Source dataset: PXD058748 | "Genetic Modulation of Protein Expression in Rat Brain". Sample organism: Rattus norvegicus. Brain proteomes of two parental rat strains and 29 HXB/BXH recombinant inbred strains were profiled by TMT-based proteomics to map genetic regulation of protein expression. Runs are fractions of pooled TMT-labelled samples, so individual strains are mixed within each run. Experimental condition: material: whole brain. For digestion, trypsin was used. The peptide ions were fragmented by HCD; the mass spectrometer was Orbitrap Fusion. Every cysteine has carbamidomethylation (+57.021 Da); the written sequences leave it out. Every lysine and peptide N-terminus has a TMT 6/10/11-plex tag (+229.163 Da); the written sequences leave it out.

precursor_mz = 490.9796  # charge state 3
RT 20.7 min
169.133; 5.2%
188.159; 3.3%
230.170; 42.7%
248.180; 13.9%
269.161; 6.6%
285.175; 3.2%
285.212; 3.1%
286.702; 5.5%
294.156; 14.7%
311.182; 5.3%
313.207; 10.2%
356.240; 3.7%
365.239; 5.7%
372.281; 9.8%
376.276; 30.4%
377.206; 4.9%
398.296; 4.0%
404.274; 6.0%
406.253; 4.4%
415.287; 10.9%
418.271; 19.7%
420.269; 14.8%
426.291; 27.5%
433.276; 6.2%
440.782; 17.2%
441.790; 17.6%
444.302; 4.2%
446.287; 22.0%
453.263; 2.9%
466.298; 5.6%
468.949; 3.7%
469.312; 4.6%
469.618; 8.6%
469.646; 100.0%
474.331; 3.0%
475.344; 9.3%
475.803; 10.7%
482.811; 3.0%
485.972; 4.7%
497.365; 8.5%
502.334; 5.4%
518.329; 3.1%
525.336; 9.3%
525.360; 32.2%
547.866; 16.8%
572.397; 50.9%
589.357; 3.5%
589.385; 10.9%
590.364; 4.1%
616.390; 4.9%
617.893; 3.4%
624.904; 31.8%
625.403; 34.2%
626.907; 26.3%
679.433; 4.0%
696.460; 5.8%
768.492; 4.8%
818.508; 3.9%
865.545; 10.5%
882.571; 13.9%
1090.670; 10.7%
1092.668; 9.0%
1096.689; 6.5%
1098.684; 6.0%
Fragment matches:
376.28 → y1 +K
475.34 → y2 +V
572.40 → y3 +P
286.70 → y3 2+
882.57 → y6 +PGR
441.79 → y6 2+
547.87 → y8 2+ +LV
377.21 → b1 +M[Oxidation]
589.36 → b3 +LV
356.24 → y4-NH3 2+
768.49 → y5-NH3
865.55 → y6-NH3
433.28 → y6-NH3 2+
482.81 → y7-NH3 2+
426.29 → b2-CH4SO
525.36 → b3-CH4SO
679.43 → b5-CH4SO
469.65 → p-CH4SO 3+
311.18 → PGR internal
230.17 → intact tag
Best candidate: M[Oxidation]LVPGRPVK
Conf.: probable
PTMs: oxidation on M1
Molecular formula: C61[13C]8H121N15[15N]2O15S
Monoisotopic mass: 1469.9158 Da
Explained intensity: 49%
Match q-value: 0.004
Measured neutral mass: 1469.917 Da
Order taken from the database: L2-V3, P4-R6